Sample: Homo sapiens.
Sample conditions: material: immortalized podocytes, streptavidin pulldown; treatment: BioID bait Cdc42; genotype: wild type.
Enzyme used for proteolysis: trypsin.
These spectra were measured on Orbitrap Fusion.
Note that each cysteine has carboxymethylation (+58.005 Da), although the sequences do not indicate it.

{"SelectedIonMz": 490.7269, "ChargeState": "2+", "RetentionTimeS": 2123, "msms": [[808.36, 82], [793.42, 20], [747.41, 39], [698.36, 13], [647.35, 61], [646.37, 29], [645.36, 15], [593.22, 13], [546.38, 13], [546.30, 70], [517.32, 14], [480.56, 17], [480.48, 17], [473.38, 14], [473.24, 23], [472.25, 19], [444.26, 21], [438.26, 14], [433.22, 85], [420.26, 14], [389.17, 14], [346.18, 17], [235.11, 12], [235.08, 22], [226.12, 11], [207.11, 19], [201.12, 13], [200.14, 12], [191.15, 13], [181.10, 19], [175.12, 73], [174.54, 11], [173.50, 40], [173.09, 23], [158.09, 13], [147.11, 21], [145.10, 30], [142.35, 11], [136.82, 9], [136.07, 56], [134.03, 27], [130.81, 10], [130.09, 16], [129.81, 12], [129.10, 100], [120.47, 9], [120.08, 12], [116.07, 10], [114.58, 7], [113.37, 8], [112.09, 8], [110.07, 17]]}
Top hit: ATCTLSGNR, probability 0.99
Modified residues: only the fixed ones
Formula: C37H65N13O16S
Theoretical neutral mass: 979.4393 Da
Precursor mass error: -0.0 ppm
Explained intensity: 36%
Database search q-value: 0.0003
Organism: Homo sapiens
Precursor neutral mass: 979.439 Da
Labelled peaks: {"R-NH3 immonium": 112.09, "a2": 145.10, "y1-NH3": 158.09, "b2": 173.09, "y1": 175.12, "y3": 346.18, "y4": 433.22, "y5": 546.30, "y6": 647.35, "y7": 808.36}